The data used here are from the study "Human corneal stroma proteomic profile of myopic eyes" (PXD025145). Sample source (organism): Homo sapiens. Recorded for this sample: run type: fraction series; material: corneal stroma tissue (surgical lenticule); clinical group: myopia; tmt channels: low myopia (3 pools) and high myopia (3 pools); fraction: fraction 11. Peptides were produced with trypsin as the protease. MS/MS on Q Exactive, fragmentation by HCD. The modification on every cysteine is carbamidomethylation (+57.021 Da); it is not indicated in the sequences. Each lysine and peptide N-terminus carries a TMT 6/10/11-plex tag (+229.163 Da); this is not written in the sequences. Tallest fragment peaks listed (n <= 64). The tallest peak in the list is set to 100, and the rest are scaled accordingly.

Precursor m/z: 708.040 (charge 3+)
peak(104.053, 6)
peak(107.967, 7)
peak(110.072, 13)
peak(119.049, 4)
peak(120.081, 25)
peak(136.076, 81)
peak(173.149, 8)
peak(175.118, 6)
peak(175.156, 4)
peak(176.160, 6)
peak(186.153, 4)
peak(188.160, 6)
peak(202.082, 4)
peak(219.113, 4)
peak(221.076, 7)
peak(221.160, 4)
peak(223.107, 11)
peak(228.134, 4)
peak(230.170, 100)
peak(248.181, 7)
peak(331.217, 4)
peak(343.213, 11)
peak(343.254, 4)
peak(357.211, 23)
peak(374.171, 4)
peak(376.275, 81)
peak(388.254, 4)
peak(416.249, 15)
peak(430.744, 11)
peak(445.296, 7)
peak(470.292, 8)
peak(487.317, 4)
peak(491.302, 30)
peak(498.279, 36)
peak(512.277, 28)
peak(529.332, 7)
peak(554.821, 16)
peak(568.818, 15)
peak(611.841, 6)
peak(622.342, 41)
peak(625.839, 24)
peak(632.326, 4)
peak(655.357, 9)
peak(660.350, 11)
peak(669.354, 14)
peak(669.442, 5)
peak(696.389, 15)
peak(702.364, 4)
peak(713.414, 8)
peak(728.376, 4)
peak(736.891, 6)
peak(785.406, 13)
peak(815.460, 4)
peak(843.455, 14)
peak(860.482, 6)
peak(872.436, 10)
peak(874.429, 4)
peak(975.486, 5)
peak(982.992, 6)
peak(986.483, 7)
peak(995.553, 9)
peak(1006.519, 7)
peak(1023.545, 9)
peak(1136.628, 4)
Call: TRPEFYLNSYMN[+0.9840]K (0.99)
PTMs: deamidation on N12
Calculated mass: 2121.0971 Da
Share of listed intensity explained: 72%
Bonds covered: 11 of 12
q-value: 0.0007
From protein: Collagen alpha-3(VI) chain (COL6A3, P12111)
Location: 1076-1088
Taxon: Homo sapiens
Neutral mass: 2121.098 Da
Order not shown by the fragments: P3-E4
What each peak is: imm. M 104.053; imm. F 120.081; imm. Y 136.076; NS internal 202.082; LN internal 228.134; whole tag 230.170; b1 331.217; b4 2+ 357.211; PEF internal 374.171; y1 376.275; b5 2+ 430.744; b2-NH3 470.292; b2 487.317; y2 491.302; b6 2+ 512.277; b7 2+ 568.818; y3 622.342; b8 2+ 625.839; b9-H2O 2+ 660.350; b9 2+ 669.354; b4-NH3 696.389; precursor-NH3 3+ 702.364; b4 713.414; y4 785.406; b5-NH3 843.455; b5 860.482; y5 872.436; y6 986.483; a6 995.553; b6-NH3 1006.519; b6 1023.545; b7 1136.628